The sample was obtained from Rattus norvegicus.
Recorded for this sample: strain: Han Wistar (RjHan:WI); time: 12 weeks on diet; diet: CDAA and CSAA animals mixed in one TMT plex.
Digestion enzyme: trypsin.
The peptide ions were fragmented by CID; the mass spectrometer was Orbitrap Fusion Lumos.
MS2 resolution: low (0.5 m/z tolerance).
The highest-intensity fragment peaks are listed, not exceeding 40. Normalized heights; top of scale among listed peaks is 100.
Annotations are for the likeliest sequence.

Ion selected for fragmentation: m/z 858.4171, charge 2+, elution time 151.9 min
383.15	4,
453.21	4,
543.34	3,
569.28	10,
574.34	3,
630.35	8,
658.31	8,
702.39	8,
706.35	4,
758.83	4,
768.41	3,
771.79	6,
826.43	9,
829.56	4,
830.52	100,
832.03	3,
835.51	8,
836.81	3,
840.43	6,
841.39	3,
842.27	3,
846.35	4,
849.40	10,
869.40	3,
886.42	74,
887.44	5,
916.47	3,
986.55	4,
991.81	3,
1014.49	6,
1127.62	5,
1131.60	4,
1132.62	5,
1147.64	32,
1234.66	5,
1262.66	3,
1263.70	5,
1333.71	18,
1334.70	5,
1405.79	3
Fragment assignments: {"y3": 383.15, "y5": 569.28, "y8": 886.42, "y9": 1014.49, "y10": 1127.62, "b4": 702.39, "b5": 830.52, "b8": 1147.64, "b9": 1234.66, "b10": 1333.71, "y8-NH3": 869.40, "parent-H2O²⁺": 849.40, "y8 13C": 887.44, "b10 13C": 1334.70}
ID: (tmt)-TEELQPGYSVSNY
Certainty: firm, 99%
Mods: a TMT 6/10/11-plex tag on the N-terminus
Chemical formula: C73[13C]4H115N16[15N]O27
Monoisotopic mass: 1714.8253 Da
Explained intensity: 71%
Bonds covered: 6 of 12
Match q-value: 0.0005